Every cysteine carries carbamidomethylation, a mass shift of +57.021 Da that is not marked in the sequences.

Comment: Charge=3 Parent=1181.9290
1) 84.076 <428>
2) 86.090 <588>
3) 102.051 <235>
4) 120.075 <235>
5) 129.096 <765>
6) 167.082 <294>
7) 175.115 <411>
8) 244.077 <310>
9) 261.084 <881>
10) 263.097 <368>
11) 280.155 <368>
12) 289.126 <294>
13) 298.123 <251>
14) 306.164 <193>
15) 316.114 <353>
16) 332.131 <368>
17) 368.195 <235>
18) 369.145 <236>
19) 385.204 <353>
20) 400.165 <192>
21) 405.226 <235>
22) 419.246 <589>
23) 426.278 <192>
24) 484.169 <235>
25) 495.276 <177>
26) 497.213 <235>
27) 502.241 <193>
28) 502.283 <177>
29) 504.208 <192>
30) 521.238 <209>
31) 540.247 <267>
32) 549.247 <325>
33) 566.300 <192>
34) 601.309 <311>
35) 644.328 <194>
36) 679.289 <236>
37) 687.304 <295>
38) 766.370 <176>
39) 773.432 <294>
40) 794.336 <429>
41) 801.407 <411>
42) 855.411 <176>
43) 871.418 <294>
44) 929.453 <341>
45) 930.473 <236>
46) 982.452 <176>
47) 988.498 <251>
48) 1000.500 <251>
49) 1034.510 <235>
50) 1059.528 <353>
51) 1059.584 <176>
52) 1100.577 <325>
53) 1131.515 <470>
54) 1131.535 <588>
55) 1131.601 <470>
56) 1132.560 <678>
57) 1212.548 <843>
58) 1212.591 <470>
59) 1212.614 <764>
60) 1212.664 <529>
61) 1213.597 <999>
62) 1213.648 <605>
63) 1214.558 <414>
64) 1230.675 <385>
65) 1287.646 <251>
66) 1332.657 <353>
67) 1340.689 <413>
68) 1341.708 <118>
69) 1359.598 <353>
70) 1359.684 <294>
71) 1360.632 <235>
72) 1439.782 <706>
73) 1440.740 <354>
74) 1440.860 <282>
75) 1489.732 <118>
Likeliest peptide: MEALREAQSDVEEGADFLIVKPSLSYMDIMR (0.90)
Intensity explained: 18% | Backbone bonds with an ion: 10 of 30 | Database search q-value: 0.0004 | Protein match: Delta-aminolevulinic acid dehydratase (hemB, P30950) | Taxon: Bacillus subtilis | Measured neutral mass: 3542.765 Da | Stretches of unproven order: M1-A3, L4-R5, E6-A7, S9-D10, V11-E12, E13-V20, P22-D28, M30-R31
Assigned peaks:
ion	m/z
b11-H2O	1212.548
y3	419.246
b10	1131.515
y10	1212.591
y11	1340.689
b7	801.407
b3	332.131
b12	1359.598
b8	929.453
b5	601.309
y2	306.164

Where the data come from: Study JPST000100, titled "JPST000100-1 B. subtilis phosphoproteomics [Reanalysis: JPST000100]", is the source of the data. The sample under study is from Bacillus subtilis. Recorded for this sample: extract: phosphopeptide enrichment. The proteins had been digested by trypsin. Acquisition instrument: TripleTOF 5600.